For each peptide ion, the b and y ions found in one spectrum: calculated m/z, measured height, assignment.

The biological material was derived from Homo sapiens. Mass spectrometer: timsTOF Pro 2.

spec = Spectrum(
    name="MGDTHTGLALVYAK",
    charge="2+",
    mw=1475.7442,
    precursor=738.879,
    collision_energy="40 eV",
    peakList=[
    (381.213,54,"y3"),
    (405.144,38,"b4"),
    (480.282,91,"y4"),
    (542.203,37,"b5"),
    (593.366,47,"y5"),
    (643.250,79,"b6"),
    (700.272,63,"b7"),
    (777.487,23,"y7"),
    (813.356,98,"b8"),
    (834.508,35,"y8"),
    (884.393,68,"b9"),
    (935.556,46,"y9"),
    (997.477,100,"b10"),
    (1072.615,53,"y10"),
    (1096.546,63,"b11")
]
)

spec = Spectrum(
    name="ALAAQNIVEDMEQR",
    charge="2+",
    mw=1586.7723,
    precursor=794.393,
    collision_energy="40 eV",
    peakList=[
    (256.166,41,"b3"),
    (303.178,16,"y2"),
    (327.203,21,"b4"),
    (432.220,60,"y3"),
    (455.261,32,"b5"),
    (563.261,28,"y4"),
    (569.304,34,"b6"),
    (678.288,67,"y5"),
    (682.388,43,"b7"),
    (781.457,6,"b8"),
    (807.330,29,"y6"),
    (906.399,100,"y7"),
    (910.499,29,"b9"),
    (1019.483,39,"y8"),
    (1025.526,44,"b10"),
    (1133.526,29,"y9"),
    (1261.584,34,"y10"),
    (1332.621,27,"y11")
]
)

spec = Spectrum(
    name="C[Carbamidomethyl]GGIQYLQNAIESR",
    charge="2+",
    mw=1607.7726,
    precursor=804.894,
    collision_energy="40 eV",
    peakList=[
    (218.059,45,"b2"),
    (275.081,39,"b3"),
    (388.165,50,"b4"),
    (391.194,44,"y3"),
    (504.278,6,"y4"),
    (516.224,28,"b5"),
    (575.315,44,"y5"),
    (679.287,48,"b6"),
    (689.358,38,"y6"),
    (792.371,33,"b7"),
    (817.416,65,"y7"),
    (920.429,46,"b8"),
    (930.500,100,"y8"),
    (1093.564,30,"y9"),
    (1105.510,13,"b10"),
    (1218.594,35,"b11"),
    (1221.622,45,"y10"),
    (1334.706,59,"y11"),
    (1434.668,24,"b13")
]
)

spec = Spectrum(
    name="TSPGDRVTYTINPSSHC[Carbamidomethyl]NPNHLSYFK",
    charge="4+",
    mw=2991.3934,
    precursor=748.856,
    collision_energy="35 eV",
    peakList=[
    (539.762,47,"b10²⁺"),
    (544.277,65,"y4"),
    (596.304,52,"b11²⁺"),
    (657.361,35,"y5"),
    (701.852,100,"b13²⁺"),
    (708.828,85,"y11²⁺"),
    (752.344,54,"y12²⁺"),
    (794.420,45,"y6"),
    (795.860,60,"y13²⁺"),
    (844.386,53,"y14²⁺"),
    (901.407,30,"y15²⁺"),
    (977.469,51,"b9"),
    (994.450,54,"b18²⁺"),
    (1005.515,43,"y8"),
    (1008.473,38,"y17²⁺"),
    (1078.516,65,"b10"),
    (1119.558,7,"y9"),
    (1191.600,52,"b11"),
    (1305.643,38,"b12")
]
)

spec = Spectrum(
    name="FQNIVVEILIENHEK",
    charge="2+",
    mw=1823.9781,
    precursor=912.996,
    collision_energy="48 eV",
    peakList=[
    (390.177,86,"b3"),
    (503.261,100,"b4"),
    (656.300,37,"y5"),
    (769.384,29,"y6"),
    (830.441,88,"b7"),
    (882.468,55,"y7"),
    (943.525,73,"b8"),
    (1056.609,31,"b9"),
    (1124.595,52,"y9"),
    (1322.731,30,"y11"),
    (1435.816,34,"y12")
]
)

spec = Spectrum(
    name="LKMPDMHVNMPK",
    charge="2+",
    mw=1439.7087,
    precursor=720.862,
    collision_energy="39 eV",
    peakList=[
    (242.186,31,"b2"),
    (244.166,31,"y2"),
    (373.227,26,"b3"),
    (375.206,17,"y3"),
    (489.249,32,"y4"),
    (585.307,20,"b5"),
    (588.317,23,"y5"),
    (725.376,19,"y6"),
    (853.406,12,"b7"),
    (856.417,25,"y7"),
    (952.474,28,"b8"),
    (971.444,11,"y8"),
    (1066.517,22,"b9"),
    (1068.496,100,"y9"),
    (1197.558,15,"b10"),
    (1199.537,28,"y10")
]
)

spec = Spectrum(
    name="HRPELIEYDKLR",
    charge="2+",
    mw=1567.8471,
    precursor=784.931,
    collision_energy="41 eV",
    peakList=[
    (294.167,66,"b2"),
    (416.298,100,"y3"),
    (520.263,36,"b4"),
    (694.388,13,"y5"),
    (746.431,44,"b6"),
    (823.431,16,"y6"),
    (875.473,55,"b7"),
    (1153.564,37,"b9"),
    (1275.694,40,"y10")
]
)

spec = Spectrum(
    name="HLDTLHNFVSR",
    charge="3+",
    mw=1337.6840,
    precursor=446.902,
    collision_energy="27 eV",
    peakList=[
    (359.188,100,"b6²⁺"),
    (366.177,43,"b3"),
    (436.741,50,"y7²⁺"),
    (467.225,22,"b4"),
    (487.264,35,"y8²⁺"),
    (508.288,28,"y4"),
    (539.277,43,"b9²⁺"),
    (580.309,34,"b5"),
    (601.320,45,"y10²⁺"),
    (622.331,63,"y5"),
    (759.390,30,"y6"),
    (872.474,21,"y7"),
    (973.521,18,"y8")
]
)